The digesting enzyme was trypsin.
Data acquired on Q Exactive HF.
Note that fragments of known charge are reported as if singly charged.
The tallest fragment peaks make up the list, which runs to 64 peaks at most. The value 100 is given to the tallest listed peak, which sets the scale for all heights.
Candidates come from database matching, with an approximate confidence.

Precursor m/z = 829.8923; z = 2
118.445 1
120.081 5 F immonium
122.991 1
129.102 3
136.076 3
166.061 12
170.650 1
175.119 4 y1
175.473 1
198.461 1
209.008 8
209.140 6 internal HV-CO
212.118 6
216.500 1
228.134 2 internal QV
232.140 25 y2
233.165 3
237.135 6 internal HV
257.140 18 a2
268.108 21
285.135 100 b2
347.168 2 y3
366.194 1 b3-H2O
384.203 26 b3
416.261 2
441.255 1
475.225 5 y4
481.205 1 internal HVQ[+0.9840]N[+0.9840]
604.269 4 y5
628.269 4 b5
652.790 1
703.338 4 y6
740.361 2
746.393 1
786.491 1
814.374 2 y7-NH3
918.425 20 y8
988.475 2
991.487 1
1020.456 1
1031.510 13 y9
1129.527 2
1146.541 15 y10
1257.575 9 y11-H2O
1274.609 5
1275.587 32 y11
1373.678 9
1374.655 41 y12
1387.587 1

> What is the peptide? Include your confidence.
1. FHVQ[+0.9840]N[+0.9840]LSQVEQDGR (prob. 99%)